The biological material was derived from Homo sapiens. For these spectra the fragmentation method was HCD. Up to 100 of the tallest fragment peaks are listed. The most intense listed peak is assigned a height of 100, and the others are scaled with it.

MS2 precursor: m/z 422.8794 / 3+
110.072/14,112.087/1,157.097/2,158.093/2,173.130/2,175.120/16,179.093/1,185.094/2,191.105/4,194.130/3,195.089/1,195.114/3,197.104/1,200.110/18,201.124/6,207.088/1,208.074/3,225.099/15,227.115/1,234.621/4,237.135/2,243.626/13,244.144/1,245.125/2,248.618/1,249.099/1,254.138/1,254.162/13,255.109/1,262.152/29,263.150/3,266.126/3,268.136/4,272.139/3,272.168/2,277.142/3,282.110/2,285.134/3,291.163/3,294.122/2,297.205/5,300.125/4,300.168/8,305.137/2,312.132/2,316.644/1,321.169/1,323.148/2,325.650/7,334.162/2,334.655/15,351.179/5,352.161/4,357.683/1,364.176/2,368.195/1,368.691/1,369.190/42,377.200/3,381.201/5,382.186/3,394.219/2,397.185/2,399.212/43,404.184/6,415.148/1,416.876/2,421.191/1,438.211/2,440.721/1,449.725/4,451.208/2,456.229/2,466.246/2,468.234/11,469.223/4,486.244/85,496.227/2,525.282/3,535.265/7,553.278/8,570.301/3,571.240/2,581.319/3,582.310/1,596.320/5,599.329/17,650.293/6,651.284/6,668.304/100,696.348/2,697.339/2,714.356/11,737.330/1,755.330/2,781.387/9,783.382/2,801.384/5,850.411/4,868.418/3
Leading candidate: PRDPSDLSHSR
How sure: confident
Next best: none close
Mods: none
Chemical formula: C51H83N19O19
Theoretical neutral mass: 1265.6113 Da
Precursor mass error: +4.0 ppm
Cleavages seen: 9 of 10
Order not shown by the fragments: P1-R2
Assigned peaks: imm(H) at 110.07 | imm(R-NH3) at 112.09 | internal-PS-CO at 157.10 | y1-NH3 at 158.09 | internal-LS-CO at 173.13 | y1 at 175.12 | internal-PS at 185.09 | y3-H2O++ at 191.11 | internal-SH-CO at 197.10 | y3++ at 200.11 | internal-LS at 201.12 | internal-SH-H2O at 207.09 | internal-SH at 225.10 | y4-H2O++ at 234.62 | b2-NH3 at 237.14 | y4++ at 243.63 | y2-H2O at 244.14 | y2-NH3 at 245.13 | b2 at 254.16 | y2 at 262.15 | b5-H2O++ at 268.14 | internal-RD at 272.14 | b5++ at 277.14 | y5-H2O++ at 291.16 | internal-SHS-H2O at 294.12 | y5++ at 300.17 | internal-SHS at 312.13 | b6-H2O++ at 325.65 | b6++ at 334.66 | b3-H2O at 351.18 | b3-NH3 at 352.16 | y6++ at 357.68 | b3 at 369.19 | y3-H2O at 381.20 | y3-NH3 at 382.19 | y3 at 399.21 | internal-DPSD at 415.15 | prec-H2O+++ at 416.88 | y8-H2O++ at 440.72 | y8++ at 449.73 | b4 at 466.25 | y4-H2O at 468.23 | y4 at 486.24 | a5 at 525.28 | b5-H2O at 535.27 | b5 at 553.28 | y5-H2O at 581.32 | y5 at 599.33 | b6-H2O at 650.29 | b6 at 668.30 | y6-H2O at 696.35 | y6 at 714.36 | b7 at 781.39 | y7-H2O at 783.38 | y7 at 801.38 | b8-H2O at 850.41 | b8 at 868.42